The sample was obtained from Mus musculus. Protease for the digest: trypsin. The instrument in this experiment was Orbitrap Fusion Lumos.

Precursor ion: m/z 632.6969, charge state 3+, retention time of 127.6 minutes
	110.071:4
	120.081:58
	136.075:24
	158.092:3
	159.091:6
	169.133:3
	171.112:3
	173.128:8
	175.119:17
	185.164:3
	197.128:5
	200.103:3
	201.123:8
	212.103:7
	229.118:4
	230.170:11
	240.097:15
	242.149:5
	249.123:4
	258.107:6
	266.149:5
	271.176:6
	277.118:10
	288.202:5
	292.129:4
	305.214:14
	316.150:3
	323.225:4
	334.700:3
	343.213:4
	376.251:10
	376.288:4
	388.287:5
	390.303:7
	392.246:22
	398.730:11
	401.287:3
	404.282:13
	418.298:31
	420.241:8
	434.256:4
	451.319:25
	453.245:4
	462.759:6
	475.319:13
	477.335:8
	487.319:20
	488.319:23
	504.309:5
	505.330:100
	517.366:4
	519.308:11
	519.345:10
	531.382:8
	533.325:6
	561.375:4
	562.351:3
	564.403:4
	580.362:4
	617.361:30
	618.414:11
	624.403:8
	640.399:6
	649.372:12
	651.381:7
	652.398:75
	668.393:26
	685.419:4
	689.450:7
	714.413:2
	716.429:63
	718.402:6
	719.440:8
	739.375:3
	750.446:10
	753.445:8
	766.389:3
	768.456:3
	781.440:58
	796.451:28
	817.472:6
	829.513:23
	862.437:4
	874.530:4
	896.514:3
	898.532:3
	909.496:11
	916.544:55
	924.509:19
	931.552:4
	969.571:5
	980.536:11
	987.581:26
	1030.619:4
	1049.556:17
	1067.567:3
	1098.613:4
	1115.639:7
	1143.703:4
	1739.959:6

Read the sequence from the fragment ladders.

From precursor m/z 632.6969 and charge 3+, the neutral mass comes to 1895.069 Da.

y ladder, read from the C-terminal end, beginning with water plus a proton (19.018):
y1 175.119: +156.101 = R
y2 288.202: +113.083 = L/I
y3 401.287: +113.085 = L/I
y4 488.319: +87.032 = S
y5 617.361: +129.042 = E
y6 716.429: +99.068 = V
y7 829.513: +113.084 = L/I
y8 916.544: +87.031 = S
y9 987.581: +71.037 = A
y10 1115.639: +128.058 = Q
From the final y ion to the whole peptide (MH+): 780.44 = unidentified residues

b ions in order from the N-terminus, measured from a proton (1.007):
b1 392.246: +391.239 = S with the terminal +304.21
b2 505.330: +113.084 = L/I
b3 652.398: +147.068 = F
b4 781.440: +129.042 = E
b5 909.496: +128.056 = Q
b6 980.536: +71.040 = A
b7 1067.567: +87.031 = S

matched_peptide = (+304.21)-SIFEQASIVESLLR; calculated_mass = 1895.069 Da. The steps do not tell L from I, so the letters chosen there are not shown by the ladders.

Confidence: 0.99
Peaks accounted for:
mz,ion
120.081,imm. F
158.092,y1-NH3
173.128,internal SI-CO
175.119,y1
200.103,internal QA
201.123,internal SI
229.118,internal VE
240.097,internal EQ-H2O
249.123,internal FE-CO
258.107,internal EQ
271.176,y2-NH3
277.118,internal FE
288.202,y2
305.214,cleaved tag
316.150,internal VES
392.246,b1
401.287,y3
477.335,a2
487.319,b2-H2O
488.319,y4
505.330,b2
617.361,y5
624.403,a3
652.398,b3
716.429,y6
753.445,a4
781.440,b4
829.513,y7
898.532,y8-H2O
909.496,b5
916.544,y8
969.571,y9-H2O
980.536,b6
987.581,y9
1049.556,b7-H2O
1067.567,b7
1098.613,y10-NH3
1115.639,y10